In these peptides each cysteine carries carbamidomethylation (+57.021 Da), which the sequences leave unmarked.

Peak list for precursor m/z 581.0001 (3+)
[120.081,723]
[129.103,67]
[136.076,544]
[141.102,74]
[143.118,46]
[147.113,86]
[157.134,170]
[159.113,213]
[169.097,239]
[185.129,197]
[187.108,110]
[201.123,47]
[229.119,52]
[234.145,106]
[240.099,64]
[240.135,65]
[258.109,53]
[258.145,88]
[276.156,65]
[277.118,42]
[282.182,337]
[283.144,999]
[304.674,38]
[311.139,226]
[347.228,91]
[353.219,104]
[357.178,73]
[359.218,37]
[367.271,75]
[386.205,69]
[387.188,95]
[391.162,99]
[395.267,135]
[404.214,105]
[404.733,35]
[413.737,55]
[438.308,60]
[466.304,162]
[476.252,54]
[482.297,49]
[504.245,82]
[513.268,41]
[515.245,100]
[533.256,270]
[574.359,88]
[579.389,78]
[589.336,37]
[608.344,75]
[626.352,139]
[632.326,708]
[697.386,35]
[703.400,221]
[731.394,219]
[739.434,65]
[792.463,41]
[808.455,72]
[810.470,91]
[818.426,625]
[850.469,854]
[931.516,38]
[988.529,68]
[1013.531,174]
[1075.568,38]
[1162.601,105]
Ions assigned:
m/z 147.113: y1 +K
m/z 276.156: y2 +E
m/z 404.214: y3 +Q
m/z 533.256: y4 +E
m/z 632.326: y5 +V
m/z 731.394: y6 +V
m/z 818.426: y7 +S
m/z 931.516: y8 +I
m/z 988.529: y9 +G
m/z 1075.568: y10 +S
m/z 1162.601: y11 +S
m/z 185.129: b2 +IA
m/z 282.182: b3 +P
m/z 353.219: b4 +A
m/z 466.304: b5 +L
m/z 579.389: b6 +I
m/z 810.470: b9 +SSG
m/z 129.103: y1-H2O
m/z 258.145: y2-H2O
m/z 386.205: y3-H2O
m/z 387.188: y3-NH3
m/z 515.245: y4-H2O
m/z 792.463: b9-H2O
m/z 157.134: a2
m/z 438.308: a5
m/z 240.135: int APA
m/z 357.178: int VEQ
m/z 395.267: int PALI
m/z 482.297: int PALIS
Possible sequences:
#1 IAPALISSGISVVEQEK	99%
Modified residues: none
Formula: C77H133N19O26
Precursor mass error: +6.6 ppm
Intensity explained: 42%
From protein: Gamma-enolase (Eno2, P17183)
Protein positions: 73-89
Neutral mass: 1739.978 Da
Residues whose order the peaks leave open: I1-A2
Probable second peptide in the scan: FYFENLLSK (2+, m/z 580.81): y2 234.145, b2 311.139, y3 347.228, y5 574.359, y6 703.400, y7 850.469, y8 1013.531

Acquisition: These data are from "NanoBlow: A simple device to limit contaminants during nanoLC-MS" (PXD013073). Source species: Mus musculus. Experimental condition: material: brain tryptic digest; dose: 100 ng peptide injected. Proteins were subjected to digestion with trypsin. Instrument: Q Exactive (fragmentation by HCD).